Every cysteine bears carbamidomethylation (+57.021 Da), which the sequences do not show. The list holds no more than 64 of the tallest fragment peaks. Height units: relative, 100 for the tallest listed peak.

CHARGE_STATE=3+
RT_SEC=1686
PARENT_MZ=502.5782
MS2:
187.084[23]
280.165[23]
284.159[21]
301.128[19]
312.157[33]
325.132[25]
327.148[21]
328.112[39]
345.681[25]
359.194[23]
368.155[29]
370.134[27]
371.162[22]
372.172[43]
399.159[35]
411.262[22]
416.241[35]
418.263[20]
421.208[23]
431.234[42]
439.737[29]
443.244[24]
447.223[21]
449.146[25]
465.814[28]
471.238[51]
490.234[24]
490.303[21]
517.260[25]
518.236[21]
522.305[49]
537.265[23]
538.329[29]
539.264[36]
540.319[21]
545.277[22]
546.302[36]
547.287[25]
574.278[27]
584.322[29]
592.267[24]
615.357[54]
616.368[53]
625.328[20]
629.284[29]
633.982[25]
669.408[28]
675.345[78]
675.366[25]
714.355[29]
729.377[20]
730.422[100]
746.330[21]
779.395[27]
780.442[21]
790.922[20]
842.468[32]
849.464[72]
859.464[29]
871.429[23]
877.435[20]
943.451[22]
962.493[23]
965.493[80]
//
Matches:
* ESLDPDAYALFHK (very likely, 90%)
PTMs: none
Calculated mass: 1504.7198 Da
Mass error: -4.7 ppm
Intensity explained: 10%
Backbone bonds with an ion: 3 of 12
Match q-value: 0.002
Annotated peaks: {"431.23": "y3", "615.36": "y5", "849.46": "y7", "312.16": "b3-H2O"}

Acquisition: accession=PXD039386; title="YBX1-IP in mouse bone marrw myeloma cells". Species sampled: Mus musculus. Proteins interacting with YBX1 were immunoprecipitated from total lysate of mouse bone marrow myeloma cells using a YBX1 antibody and identified by mass spectrometry. Proteins were digested with trypsin. Tandem mass spectra were obtained on Q Exactive HF by means of CID fragmentation.